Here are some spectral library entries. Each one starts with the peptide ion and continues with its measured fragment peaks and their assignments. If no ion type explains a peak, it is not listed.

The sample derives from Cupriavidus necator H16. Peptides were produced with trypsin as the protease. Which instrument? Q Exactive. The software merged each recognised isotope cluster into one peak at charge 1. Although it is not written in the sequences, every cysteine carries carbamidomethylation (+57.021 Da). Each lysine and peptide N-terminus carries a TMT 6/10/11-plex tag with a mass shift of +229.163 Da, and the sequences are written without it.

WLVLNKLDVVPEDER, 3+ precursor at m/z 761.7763
peak 112.088 I=4 imm R-NH3
peak 158.093 I=6 y1-NH3
peak 159.093 I=4 imm W
peak 175.120 I=33 y1
peak 230.171 I=78 cleaved tag
peak 304.163 I=63 y2
peak 342.131 I=4 int. PED
peak 388.256 I=5 a1
peak 416.251 I=14 b1
peak 419.190 I=4 y3
peak 529.336 I=13 b2
peak 628.259 I=5 y5-NH3
peak 628.403 I=9 b3
peak 645.286 I=8 y5
peak 843.422 I=13 y7
peak 1212.790 I=7 b6
peak 1440.901 I=46 b8
peak 1522.949 I=100 b9-NH3
peak 1539.970 I=20 b9
peak 1639.038 I=21 b10
peak 1655.924 I=5 y12
peak 1868.076 I=8 y14
peak 1980.163 I=11 b13
peak 2283.321 I=59 parent
Match confidence: very strong

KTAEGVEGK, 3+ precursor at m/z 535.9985
peak 230.172 I=21 cleaved tag
peak 376.278 I=4 y1
peak 559.436 I=4 a1
peak 562.342 I=8 y3
peak 587.427 I=1 b1
peak 660.485 I=4 a2
peak 661.411 I=1 y4
peak 688.479 I=4 b2
peak 718.432 I=7 y5
peak 731.522 I=6 a3
peak 759.517 I=5 b3
peak 847.477 I=3 y6
peak 860.565 I=6 a4
peak 888.560 I=12 b4
peak 918.514 I=2 y7
peak 945.582 I=14 b5
peak 1016.656 I=8 a6
peak 1019.564 I=4 y8
peak 1044.651 I=6 b6
peak 1145.698 I=2 a7
peak 1173.693 I=7 b7
peak 1230.716 I=1 b8
peak 1605.984 I=100 parent
Match confidence: very strong

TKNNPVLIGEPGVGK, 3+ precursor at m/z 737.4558
peak 155.083 I=8 int. PG
peak 230.172 I=100 cleaved tag
peak 254.149 I=5 int. PGV
peak 376.278 I=39 y1
peak 416.273 I=5 y2-NH3
peak 433.299 I=29 y2
peak 532.370 I=10 y3
peak 589.390 I=17 y4
peak 686.443 I=64 y5
peak 802.525 I=6 b3
peak 872.507 I=16 y7
peak 888.572 I=18 a4
peak 916.566 I=83 b4
peak 985.591 I=8 y8
peak 985.626 I=10 a5
peak 1013.620 I=44 b5
peak 1084.693 I=53 a6
peak 1095.662 I=5 b6-NH3
peak 1112.688 I=86 b6
peak 1225.772 I=43 b7
peak 1338.855 I=6 b8
peak 1395.875 I=8 b9
Match confidence: very strong

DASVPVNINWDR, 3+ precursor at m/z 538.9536
peak 112.088 I=16 imm R-NH3
peak 158.093 I=17 y1-NH3
peak 159.092 I=10 imm W
peak 175.120 I=97 y1
peak 230.171 I=100 cleaved tag
peak 311.173 I=15 int. PVN
peak 345.199 I=19 b1
peak 416.236 I=21 b2
peak 475.274 I=12 a3
peak 485.258 I=25 b3-H2O
peak 503.268 I=93 b3
peak 574.341 I=31 a4
peak 584.326 I=13 b4-H2O
peak 590.270 I=26 y4
peak 602.337 I=88 b4
peak 703.354 I=17 y5
peak 817.397 I=52 y6
peak 916.464 I=15 y7
Match confidence: very strong